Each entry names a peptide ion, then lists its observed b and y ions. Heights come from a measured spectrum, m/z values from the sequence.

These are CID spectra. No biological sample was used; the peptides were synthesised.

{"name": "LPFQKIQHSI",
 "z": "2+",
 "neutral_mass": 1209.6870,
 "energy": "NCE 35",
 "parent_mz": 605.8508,
 "ions": [[211.144, 40, "b2"], [219.134, 30, "y2"], [356.193, 100, "y3"], [358.213, 30, "b3"], [484.251, 90, "y4"], [486.271, 60, "b4"], [496.787, 400, "b8^2"], [500.782, 310, "y8^2"], [540.303, 819, "b9^2"], [549.309, 999, "y9^2"], [597.336, 589, "y5"], [614.366, 40, "b5"], [725.430, 120, "y6"], [727.450, 70, "b6"], [853.489, 80, "y7"], [855.509, 130, "b7"], [992.568, 50, "b8"], [1000.557, 130, "y8"], [1097.610, 20, "y9"]]}

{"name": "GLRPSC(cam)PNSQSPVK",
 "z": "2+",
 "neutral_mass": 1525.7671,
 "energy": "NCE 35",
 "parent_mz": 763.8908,
 "ions": [[246.181, 20, "y2"], [327.214, 310, "b3"], [343.234, 400, "y3"], [424.267, 10, "b4"], [430.266, 260, "y4"], [441.716, 10, "b8^2"], [485.232, 40, "b9^2"], [508.745, 20, "y9^2"], [511.299, 50, "b5"], [549.261, 40, "b10^2"], [552.261, 20, "y10^2"], [558.325, 50, "y5"], [592.777, 120, "b11^2"], [600.788, 100, "y11^2"], [641.304, 100, "b12^2"], [645.357, 140, "y6"], [671.329, 330, "b6"], [678.838, 150, "y12^2"], [690.838, 250, "b13^2"], [735.380, 70, "y13^2"], [768.382, 10, "b7"], [856.452, 330, "y8"], [882.425, 230, "b8"], [969.457, 160, "b9"], [1016.483, 80, "y9"], [1097.516, 569, "b10"], [1103.515, 20, "y10"], [1184.548, 999, "b11"], [1200.568, 719, "y11"], [1380.669, 320, "b13"]]}

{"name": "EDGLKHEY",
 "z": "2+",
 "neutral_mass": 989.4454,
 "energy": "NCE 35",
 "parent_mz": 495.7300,
 "ions": [[182.081, 272, "y1"], [373.695, 636, "y6^2"], [405.193, 999, "b7^2"], [431.209, 272, "y7^2"], [448.183, 182, "y3"], [576.278, 182, "y4"], [680.336, 91, "b6"], [746.383, 182, "y6"], [809.379, 272, "b7"]]}

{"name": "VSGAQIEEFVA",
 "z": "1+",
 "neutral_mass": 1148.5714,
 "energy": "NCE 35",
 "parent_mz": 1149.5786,
 "ions": [[556.309, 20, "b6"], [685.352, 50, "b7"], [814.394, 90, "b8"], [961.463, 500, "b9"], [963.478, 10, "y9"], [1060.531, 999, "b10"]]}

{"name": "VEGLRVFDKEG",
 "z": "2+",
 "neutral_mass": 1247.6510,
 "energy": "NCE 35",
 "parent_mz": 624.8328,
 "ions": [[205.082, 20, "y2"], [229.118, 80, "b2"], [286.140, 40, "b3"], [327.700, 10, "b6^2"], [333.177, 130, "y3"], [399.224, 30, "b4"], [425.725, 10, "y7^2"], [448.204, 70, "y4"], [458.748, 10, "b8^2"], [482.267, 30, "y8^2"], [510.777, 270, "y9^2"], [522.795, 110, "b9^2"], [555.325, 130, "b5"], [575.299, 160, "y10^2"], [587.317, 999, "b10^2"], [595.272, 170, "y5"], [654.393, 110, "b6"], [694.341, 60, "y6"], [801.462, 250, "b7"], [850.442, 70, "y7"], [916.489, 539, "b8"], [963.526, 10, "y8"], [1020.547, 140, "y9"], [1044.584, 250, "b9"], [1149.590, 20, "y10"]]}

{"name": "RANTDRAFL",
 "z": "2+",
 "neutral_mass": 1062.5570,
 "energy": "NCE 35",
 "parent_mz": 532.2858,
 "ions": [[228.146, 30, "b2"], [279.170, 91, "y2"], [342.188, 45, "b3"], [357.686, 454, "b6^2"], [361.695, 15, "y6^2"], [393.204, 288, "b7^2"], [418.717, 30, "y7^2"], [443.236, 76, "b4"], [454.235, 45, "y8^2"], [466.738, 757, "b8^2"], [506.309, 954, "y4"], [558.263, 999, "b5"], [621.336, 61, "y5"], [714.364, 15, "b6"], [722.383, 61, "y6"], [836.426, 121, "y7"], [907.463, 212, "y8"]]}

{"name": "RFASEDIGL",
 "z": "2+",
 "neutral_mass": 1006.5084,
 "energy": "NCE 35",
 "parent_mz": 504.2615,
 "ions": [[189.123, 420, "y2"], [302.207, 70, "y3"], [304.177, 10, "b2"], [375.214, 50, "b3"], [410.203, 100, "b7^2"], [417.234, 40, "y4"], [438.714, 370, "b8^2"], [462.246, 20, "b4"], [546.277, 10, "y5"], [591.289, 60, "b5"], [633.309, 30, "y6"], [706.315, 170, "b6"], [819.400, 999, "b7"], [876.421, 350, "b8"]]}

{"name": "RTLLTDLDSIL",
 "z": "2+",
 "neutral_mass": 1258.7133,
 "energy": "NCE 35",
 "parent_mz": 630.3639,
 "ions": [[245.186, 71, "y2"], [447.245, 71, "y4"], [464.759, 71, "b8^2"], [484.324, 107, "b4"], [508.275, 285, "b9^2"], [564.817, 999, "b10^2"], [585.372, 178, "b5"], [675.356, 71, "y6"], [776.404, 71, "y7"], [813.483, 178, "b7"], [928.510, 107, "b8"], [1015.542, 500, "b9"], [1128.626, 107, "b10"]]}

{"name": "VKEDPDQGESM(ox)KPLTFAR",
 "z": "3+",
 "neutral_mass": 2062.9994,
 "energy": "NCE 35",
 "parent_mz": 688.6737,
 "ions": [[228.171, 50, "b2"], [352.708, 20, "y6^2"], [357.213, 50, "b3"], [393.224, 10, "y3"], [416.756, 10, "y7^2"], [472.240, 210, "b4"], [494.272, 30, "y4"], [533.789, 90, "y9^2"], [607.356, 20, "y5"], [626.821, 30, "y11^2"], [680.806, 20, "b12^2"], [690.851, 10, "y12^2"], [704.409, 330, "y6"], [748.364, 20, "y13^2"], [796.891, 999, "y14^2"], [812.378, 20, "b7"], [832.504, 30, "y7"], [854.404, 250, "y15^2"], [909.933, 230, "b16^2"], [918.925, 889, "y16^2"], [945.451, 10, "b17^2"], [982.973, 20, "y17^2"], [998.443, 50, "b9"], [1066.571, 20, "y9"], [1232.510, 20, "b11"]]}

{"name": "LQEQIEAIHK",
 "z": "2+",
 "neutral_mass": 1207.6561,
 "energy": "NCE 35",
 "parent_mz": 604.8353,
 "ions": [[242.150, 300, "b2"], [284.172, 150, "y2"], [371.193, 175, "b3"], [397.256, 75, "y3"], [419.743, 25, "y7^2"], [468.293, 225, "y4"], [484.264, 200, "y8^2"], [499.251, 125, "b4"], [531.783, 100, "b9^2"], [548.293, 250, "y9^2"], [597.336, 250, "y5"], [710.420, 250, "y6"], [741.378, 75, "b6"], [812.415, 50, "b7"], [838.478, 250, "y7"], [925.499, 75, "b8"], [967.521, 999, "y8"], [1062.558, 275, "b9"]]}

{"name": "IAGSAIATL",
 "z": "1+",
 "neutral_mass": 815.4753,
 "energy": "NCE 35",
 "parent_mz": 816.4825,
 "ions": [[329.182, 38, "b4"], [400.219, 365, "b5"], [417.271, 135, "y4"], [488.308, 19, "y5"], [513.303, 692, "b6"], [575.340, 38, "y6"], [584.340, 864, "b7"], [632.361, 192, "y7"], [685.388, 999, "b8"], [703.398, 115, "y8"]]}

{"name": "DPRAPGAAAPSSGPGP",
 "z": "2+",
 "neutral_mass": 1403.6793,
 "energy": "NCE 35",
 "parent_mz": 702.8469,
 "ions": [[270.145, 120, "y3"], [327.166, 60, "y4"], [369.188, 30, "b3"], [414.198, 40, "y5"], [440.225, 90, "b4"], [501.230, 50, "y6"], [537.278, 10, "b5"], [539.767, 10, "b12^2"], [568.278, 10, "b13^2"], [594.299, 30, "b6"], [596.807, 50, "y14^2"], [598.283, 999, "y7"], [616.805, 110, "b14^2"], [645.333, 490, "y15^2"], [665.337, 80, "b7"], [669.320, 250, "y8"], [736.374, 170, "b8"], [740.357, 70, "y9"], [807.411, 689, "b9"], [811.394, 30, "y10"], [904.464, 20, "b10"], [965.469, 230, "y12"], [991.496, 60, "b11"], [1036.506, 80, "y13"], [1078.528, 130, "b12"], [1135.549, 200, "b13"], [1289.623, 20, "b15"]]}